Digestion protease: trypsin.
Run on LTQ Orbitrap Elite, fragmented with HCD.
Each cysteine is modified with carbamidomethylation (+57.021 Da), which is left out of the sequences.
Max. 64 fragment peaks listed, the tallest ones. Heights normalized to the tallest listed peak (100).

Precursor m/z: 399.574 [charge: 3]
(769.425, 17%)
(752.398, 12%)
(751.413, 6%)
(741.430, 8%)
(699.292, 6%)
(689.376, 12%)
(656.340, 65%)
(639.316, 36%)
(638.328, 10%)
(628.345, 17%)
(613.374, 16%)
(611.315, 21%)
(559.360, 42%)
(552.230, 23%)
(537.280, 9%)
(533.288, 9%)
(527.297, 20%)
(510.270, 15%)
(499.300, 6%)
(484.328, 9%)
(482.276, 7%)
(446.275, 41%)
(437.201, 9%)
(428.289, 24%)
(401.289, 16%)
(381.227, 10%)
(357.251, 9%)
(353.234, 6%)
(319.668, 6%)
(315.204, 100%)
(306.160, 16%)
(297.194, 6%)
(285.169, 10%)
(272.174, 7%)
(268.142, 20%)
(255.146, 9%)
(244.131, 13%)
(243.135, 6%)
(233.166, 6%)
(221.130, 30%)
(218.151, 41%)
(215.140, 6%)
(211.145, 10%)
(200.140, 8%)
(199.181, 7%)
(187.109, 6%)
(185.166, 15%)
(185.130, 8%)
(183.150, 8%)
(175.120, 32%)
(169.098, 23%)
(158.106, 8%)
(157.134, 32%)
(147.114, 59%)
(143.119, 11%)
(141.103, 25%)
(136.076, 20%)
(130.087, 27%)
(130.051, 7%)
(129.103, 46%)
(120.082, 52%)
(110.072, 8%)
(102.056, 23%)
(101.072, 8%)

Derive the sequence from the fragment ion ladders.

The precursor ion (m/z 399.574, charge 3+) has a neutral mass of 1195.700 Da.

y series, read from the C-terminus, starting from water plus a proton (19.018):
y1 147.114: +128.096 = K
y2 218.151: +71.037 = A
y3 315.204: +97.053 = P
y4 428.289: +113.085 = L/I
Beyond the last y ion, up to the whole peptide (MH+): 768.42 = a gap of unknown composition

b-ion ladder, read starting at the N-terminus, from a single proton (1.007):
b2 285.169: +284.162 = a gap consistent with Q + R
b4 527.297: +242.128 = a gap consistent with E + L/I, or K + N
b5 656.340: +129.043 = E
b6 769.425: +113.085 = L/I

That gives (284.162 Da)(242.128 Da)ELLPAK; these steps do not settle the rest. L stands for leucine or isoleucine, which have the same mass.

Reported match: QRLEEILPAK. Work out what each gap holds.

The gap of 284.162 is QR, calculated 284.160.
The gap of 242.128 is LE, calculated 242.127.
Peptide mass: 1195.692 Da (calculated).

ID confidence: 99%
Assigned peaks: 315.204 y3, 656.340 b5, 147.114 y1, 129.103 y1-H2O, 218.151 y2, 639.316 b5-NH3, 130.087 y1-NH3, 141.103 internal PA-CO, 428.289 y4, 169.098 internal PA, 102.056 Imm-E, 527.297 b4, 268.142 b2-NH3, 628.345 a5, 769.425 b6, 510.270 b4-NH3, 752.398 b6-NH3, 285.169 b2, 638.328 b5-H2O, 381.227 b3-NH3, 211.145 internal LP, 255.146 b4-H2O++, 741.430 a6, 158.106 y3++, 200.140 y2-H2O, 101.072 a1, 183.150 internal LP-CO, 243.135 internal LE, 751.413 b6-H2O, 215.140 internal LE-CO, 297.194 y3-H2O, 499.300 a4, 319.668 b5-H2O++